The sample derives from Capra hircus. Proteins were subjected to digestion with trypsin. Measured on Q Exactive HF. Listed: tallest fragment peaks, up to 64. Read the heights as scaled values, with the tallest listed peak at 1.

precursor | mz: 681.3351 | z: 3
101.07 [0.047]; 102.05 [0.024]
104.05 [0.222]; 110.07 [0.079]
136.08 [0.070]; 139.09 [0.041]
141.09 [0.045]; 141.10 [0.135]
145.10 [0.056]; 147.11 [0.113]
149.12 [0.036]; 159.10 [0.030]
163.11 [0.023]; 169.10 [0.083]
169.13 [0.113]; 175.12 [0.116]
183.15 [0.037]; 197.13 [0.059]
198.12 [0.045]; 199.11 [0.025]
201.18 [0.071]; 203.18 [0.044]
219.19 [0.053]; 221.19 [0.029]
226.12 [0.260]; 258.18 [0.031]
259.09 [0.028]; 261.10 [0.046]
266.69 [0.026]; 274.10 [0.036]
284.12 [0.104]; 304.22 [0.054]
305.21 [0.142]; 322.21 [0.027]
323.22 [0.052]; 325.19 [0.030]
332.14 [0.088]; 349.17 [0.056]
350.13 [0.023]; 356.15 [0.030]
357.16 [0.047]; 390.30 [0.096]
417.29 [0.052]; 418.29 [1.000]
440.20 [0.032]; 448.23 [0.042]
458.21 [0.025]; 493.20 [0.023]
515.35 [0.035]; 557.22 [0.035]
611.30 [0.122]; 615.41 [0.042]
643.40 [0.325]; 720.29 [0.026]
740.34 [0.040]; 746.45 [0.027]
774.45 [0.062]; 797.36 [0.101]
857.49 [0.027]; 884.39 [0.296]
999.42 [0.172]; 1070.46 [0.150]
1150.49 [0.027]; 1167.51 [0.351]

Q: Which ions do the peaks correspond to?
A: 175.12 y1 +R; 349.17 y2 +C[+71.0371]; 448.23 y3 +V; 611.30 y4 +Y; 740.34 y5 +E; 797.36 y6 +G; 884.39 y7 +S; 999.42 y8 +D; 1070.46 y9 +A; 1167.51 y10 +P; 418.29 b1 +[+304.2054]-L; 515.35 b2 +P; 643.40 b3 +Q; 774.45 b4 +M; 332.14 y2-NH3; 1150.49 y10-NH3; 857.49 b5-H2O; 390.30 a1; 615.41 a3; 746.45 a4; 169.10 internal PA; 198.12 internal PQ-CO; 199.11 internal TP; 226.12 internal PQ; 284.12 internal PAD; 357.16 internal PQM; 458.21 internal PQMT; 557.22 internal PADSGE; 101.07 imm. Q; 102.05 imm. E; 104.05 imm. M; 136.08 imm. Y

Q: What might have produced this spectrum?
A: [+304.2054]-LPQMTPADSGEYVC[+71.0371]R
Conf.: 0.90

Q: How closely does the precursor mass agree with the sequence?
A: Taking 681.3378 as the calculated m/z, the error equals -4.0 ppm.

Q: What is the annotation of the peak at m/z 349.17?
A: That peak, m/z 349.17, is y2: the last 2 residues (CR), charge 1+.

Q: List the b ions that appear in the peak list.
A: b1, b2, b3 and b4.

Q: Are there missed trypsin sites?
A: The peptide contains none.